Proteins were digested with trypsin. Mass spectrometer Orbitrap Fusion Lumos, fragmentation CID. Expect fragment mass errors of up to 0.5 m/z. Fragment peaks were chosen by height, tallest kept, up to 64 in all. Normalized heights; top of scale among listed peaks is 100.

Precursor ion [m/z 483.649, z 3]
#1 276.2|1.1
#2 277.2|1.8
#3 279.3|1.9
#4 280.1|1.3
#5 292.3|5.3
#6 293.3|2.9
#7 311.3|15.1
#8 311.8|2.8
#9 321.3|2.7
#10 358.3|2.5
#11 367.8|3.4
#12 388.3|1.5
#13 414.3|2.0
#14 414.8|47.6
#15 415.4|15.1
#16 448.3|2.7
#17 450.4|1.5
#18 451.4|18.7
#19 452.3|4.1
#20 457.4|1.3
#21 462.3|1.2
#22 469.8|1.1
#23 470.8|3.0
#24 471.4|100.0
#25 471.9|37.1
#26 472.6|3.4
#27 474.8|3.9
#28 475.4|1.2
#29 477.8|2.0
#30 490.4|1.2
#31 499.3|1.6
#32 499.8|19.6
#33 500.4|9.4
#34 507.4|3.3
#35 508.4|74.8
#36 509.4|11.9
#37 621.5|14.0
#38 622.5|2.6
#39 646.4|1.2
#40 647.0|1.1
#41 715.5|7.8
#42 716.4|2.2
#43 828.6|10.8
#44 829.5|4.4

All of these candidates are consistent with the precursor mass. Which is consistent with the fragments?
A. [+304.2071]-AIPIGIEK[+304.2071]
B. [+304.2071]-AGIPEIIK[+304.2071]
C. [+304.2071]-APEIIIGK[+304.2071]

[+304.2071]-APEIIIGK[+304.2071], choice C. A count of matched b and y ions gives 1 for A, 3 for B and 7 for C.

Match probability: 99%
Peak assignments: b6(2+) = 471.4, y2 = 508.4, b5(2+) = 414.8, b7(2+) = 499.8, y1 = 451.4, y3(2+) = 311.3, y3 = 621.5, y2 13C = 509.4, b5 = 828.6, b4 = 715.5, b5 13C = 829.5, y1 13C = 452.3, y4(2+) = 367.8, y3 13C = 622.5, b4(2+) = 358.3, b4 13C = 716.4